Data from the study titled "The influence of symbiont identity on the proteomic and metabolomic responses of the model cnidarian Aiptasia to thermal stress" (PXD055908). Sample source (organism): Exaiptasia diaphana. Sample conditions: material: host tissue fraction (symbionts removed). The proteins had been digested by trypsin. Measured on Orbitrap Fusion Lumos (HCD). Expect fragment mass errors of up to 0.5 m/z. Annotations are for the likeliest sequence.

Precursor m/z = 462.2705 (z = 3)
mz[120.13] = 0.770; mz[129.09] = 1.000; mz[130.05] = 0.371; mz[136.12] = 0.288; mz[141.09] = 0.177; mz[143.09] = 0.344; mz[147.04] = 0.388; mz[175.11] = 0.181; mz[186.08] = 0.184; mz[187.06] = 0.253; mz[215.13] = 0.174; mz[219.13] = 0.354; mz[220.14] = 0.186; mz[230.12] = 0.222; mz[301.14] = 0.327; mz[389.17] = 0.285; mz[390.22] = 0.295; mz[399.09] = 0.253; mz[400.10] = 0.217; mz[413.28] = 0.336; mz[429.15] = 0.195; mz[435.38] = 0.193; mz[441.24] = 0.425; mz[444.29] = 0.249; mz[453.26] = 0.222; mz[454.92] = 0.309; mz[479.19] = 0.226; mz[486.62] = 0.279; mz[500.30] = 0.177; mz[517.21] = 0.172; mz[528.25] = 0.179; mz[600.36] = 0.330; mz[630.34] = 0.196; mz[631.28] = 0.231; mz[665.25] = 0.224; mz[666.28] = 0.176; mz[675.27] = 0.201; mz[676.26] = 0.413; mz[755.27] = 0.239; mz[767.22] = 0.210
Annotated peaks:
120.13: imm F
129.09: y1-18
147.04: y1
186.08: b1
389.17: y4
479.19: b4
500.30: y5-17
517.21: y5
600.36: y11^2
630.34: y6
755.27: b6
Peptide candidates:
1. (cam)-KPPVFELQGGKK (70%)
2. K(cam)PPVFELQGGKK (15%)
Protein match: Adenylyl cyclase-associated protein (A0A913XY35)
Protein positions: 280-291
Species: Exaiptasia diaphana
Observed mass: 1383.790 Da